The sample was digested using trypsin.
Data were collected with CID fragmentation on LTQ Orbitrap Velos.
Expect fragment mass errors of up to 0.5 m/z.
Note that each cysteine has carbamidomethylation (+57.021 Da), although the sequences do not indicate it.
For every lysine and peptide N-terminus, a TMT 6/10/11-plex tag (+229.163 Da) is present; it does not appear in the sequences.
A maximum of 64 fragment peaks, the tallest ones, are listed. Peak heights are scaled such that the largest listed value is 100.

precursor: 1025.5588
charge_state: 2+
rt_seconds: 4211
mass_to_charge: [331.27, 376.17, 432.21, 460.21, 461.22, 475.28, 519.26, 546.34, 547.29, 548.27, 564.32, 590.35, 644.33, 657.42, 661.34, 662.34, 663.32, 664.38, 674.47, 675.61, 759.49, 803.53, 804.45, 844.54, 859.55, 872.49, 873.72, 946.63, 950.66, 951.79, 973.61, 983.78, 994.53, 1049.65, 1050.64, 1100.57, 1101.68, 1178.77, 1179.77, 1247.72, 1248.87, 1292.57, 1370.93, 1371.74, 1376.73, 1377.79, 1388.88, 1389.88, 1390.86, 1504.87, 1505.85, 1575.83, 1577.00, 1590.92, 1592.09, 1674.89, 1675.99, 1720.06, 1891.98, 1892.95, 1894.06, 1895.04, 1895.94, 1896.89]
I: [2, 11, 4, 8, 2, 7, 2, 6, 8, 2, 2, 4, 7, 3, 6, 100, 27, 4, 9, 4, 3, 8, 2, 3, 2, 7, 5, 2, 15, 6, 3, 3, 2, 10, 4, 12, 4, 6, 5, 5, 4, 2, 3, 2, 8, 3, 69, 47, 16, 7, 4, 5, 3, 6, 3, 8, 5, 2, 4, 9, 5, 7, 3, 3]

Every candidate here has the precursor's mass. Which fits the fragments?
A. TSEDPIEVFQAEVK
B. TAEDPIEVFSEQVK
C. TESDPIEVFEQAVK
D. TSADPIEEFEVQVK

C, namely TESDPIEVFEQAVK. b and y ion matches: 18 for A, 6 for B, 23 for C and 7 for D.

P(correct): 0.99
Explained peaks:
mz,ion
376.17,y1
475.28,y2
546.34,y3
674.47,y4
803.53,y5
950.66,y6
1049.65,y7
1178.77,y8
1388.88,y10
1590.92,y12
1720.06,y13
331.27,b1
460.21,b2
547.29,b3
662.34,b4
759.49,b5
872.49,b6
1100.57,b8
1247.72,b9
1376.73,b10
1504.87,b11
1575.83,b12
1674.89,b13
657.42,y4-NH3
1370.93,y10-H2O
644.33,b4-H2O
432.21,a2
519.26,a3
844.54,a6
973.61,a7
461.22,b2 isotope
548.27,b3 isotope
663.32,b4 isotope
675.61,y4 isotope
804.45,y5 isotope
951.79,y6 isotope
1050.64,y7 isotope
1101.68,b8 isotope
1179.77,y8 isotope
1248.87,b9 isotope
1377.79,b10 isotope
1389.88,y10 isotope
1505.85,b11 isotope
1577.00,b12 isotope
1592.09,y12 isotope
1675.99,b13 isotope